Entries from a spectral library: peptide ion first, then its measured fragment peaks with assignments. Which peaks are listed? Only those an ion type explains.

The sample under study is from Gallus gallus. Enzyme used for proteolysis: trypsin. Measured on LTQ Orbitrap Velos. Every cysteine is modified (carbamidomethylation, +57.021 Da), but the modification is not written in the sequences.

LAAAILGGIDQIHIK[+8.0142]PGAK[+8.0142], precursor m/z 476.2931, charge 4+
<peaks>
(101.072 2) [immonium Q]
(110.072 8) [immonium H]
(137.117 5) [y1-H2O]
(143.082 3) [AA internal]
(143.118 10) [LG-CO internal]
(155.127 3) [y1]
(157.134 10) [a2]
(171.113 4) [LG internal]
(185.129 14) [b2]
(201.124 4) [ID-CO internal]
(214.119 8) [AAA internal]
(226.119 2) [PGA internal]
(228.135 4) [LGG internal]
(229.119 3) [ID internal]
(244.093 5) [DQ internal]
(251.150 5) [IH internal]
(256.166 27) [b3]
(298.213 3) [AIL internal]
(299.208 13) [a4]
(327.203 47) [b4]
(343.162 3) [GGID internal]
(357.177 2) [IDQ internal]
(362.226 2) [y4-H2O]
(369.251 9) [AAIL internal]
(380.239 26) [y4]
(383.750 3) [y7^2+]
(516.348 11) [y5]
(552.828 3) [y10-H2O^2+]
(553.328 3) [y10-H2O^2+ M+1]
(553.370 2) [b6]
(629.432 7) [y6]
(766.490 17) [y7]
(879.568 27) [y8]
(1007.635 6) [y9]
(1122.665 53) [y10]
(1235.752 8) [y11]
(1292.767 21) [y12]
(1331.771 9) [y13-H2O]
(1349.786 100) [y13]
(1462.873 16) [y14]
</peaks>
Probability correct: 99%